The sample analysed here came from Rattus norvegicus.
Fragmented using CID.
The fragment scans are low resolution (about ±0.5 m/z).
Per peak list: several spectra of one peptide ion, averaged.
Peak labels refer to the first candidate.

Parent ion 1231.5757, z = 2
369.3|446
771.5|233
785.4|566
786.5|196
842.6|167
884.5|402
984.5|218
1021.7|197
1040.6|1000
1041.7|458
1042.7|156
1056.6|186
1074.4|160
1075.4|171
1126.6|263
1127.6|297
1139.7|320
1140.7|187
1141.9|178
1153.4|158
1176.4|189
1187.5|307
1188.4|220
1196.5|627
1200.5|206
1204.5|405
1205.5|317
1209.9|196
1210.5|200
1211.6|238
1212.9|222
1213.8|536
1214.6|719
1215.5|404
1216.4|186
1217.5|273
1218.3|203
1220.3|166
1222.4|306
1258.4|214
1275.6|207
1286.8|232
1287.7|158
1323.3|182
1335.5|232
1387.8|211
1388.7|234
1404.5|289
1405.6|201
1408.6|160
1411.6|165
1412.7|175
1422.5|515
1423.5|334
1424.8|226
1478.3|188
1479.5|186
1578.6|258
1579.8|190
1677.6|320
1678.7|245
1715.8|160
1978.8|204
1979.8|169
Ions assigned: 369.3 is y3; 785.4 is y7; 786.5 is y7 13C; 884.5 is y8; 1040.6 is y10; 1041.7 is y10 13C; 1075.4 is b8; 1139.7 is y11; 1140.7 is y11 13C; 1176.4 is b9; 1222.4 is prec-H2O^2; 1286.8 is y12; 1287.7 is y12 13C; 1323.3 is b10; 1387.8 is y13; 1404.5 is b11-H2O; 1405.6 is b11-H2O 13C; 1422.5 is b11; 1423.5 is b11 13C; 1578.6 is b13; 1677.6 is b14; 1678.7 is b14 13C; 1978.8 is b17; 1979.8 is b17 13C
Peptide: FMEYEM[Oxidation]DLTFVGVVGMLDPPR
Confidence: 60%
Other possibilities: FM[Oxidation]EYEMDLTFVGVVGMLDPPR - 25%
Protein's organism: Rattus norvegicus